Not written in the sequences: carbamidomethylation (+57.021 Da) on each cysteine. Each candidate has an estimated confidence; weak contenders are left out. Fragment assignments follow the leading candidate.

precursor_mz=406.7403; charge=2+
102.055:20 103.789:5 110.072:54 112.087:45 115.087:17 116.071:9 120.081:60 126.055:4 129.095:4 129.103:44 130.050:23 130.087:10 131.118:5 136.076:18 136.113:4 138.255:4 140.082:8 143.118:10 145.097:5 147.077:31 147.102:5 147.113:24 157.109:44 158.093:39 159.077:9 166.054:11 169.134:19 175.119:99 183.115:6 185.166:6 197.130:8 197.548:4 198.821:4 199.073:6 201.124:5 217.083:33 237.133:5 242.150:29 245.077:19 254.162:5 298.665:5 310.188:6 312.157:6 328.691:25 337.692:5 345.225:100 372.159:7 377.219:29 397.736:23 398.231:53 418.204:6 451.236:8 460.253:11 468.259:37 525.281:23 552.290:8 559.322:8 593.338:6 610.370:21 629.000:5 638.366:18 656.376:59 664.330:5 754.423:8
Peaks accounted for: imm R-17 112.087; y1-18 157.109; y1-17 158.093; int. PV-28 169.134; y1 175.119; int. PV 197.130; b2-17 237.133; b2 254.162; int. PVD 312.157; y6(2+) 328.691; y3 345.225; precursor-18(2+) 397.736; precursor-17(2+) 398.231; b4-17 451.236; y4 460.253; b4 468.259; b5 525.281; y5 559.322; a6 610.370; b6 638.366; y6 656.376
Best candidate: RPVDGLR
ID confidence: firm
Mods: none
Calculated monoisotopic mass: 811.4664 Da
Explained intensity: 53%
Bond coverage: 6 of 6
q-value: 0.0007
Protein: soluble epoxide hydrolase (Os05g0273800, B9FJU6)
Taxon: Oryza sativa
Measured neutral mass: 811.466 Da
Residues the ladder does not order: none

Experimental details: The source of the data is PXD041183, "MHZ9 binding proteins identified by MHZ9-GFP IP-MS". Sample origin: Oryza sativa. Conditions of this sample: material: etiolated seedlings; treatment: ethylene; dose: 10 μL/L; time: 8 h ethylene, 2-day-old seedlings; extract: GFP-Trap immunoprecipitation. Protein digestion was performed with trypsin. The mass spectrometer used for acquisition was Q Exactive.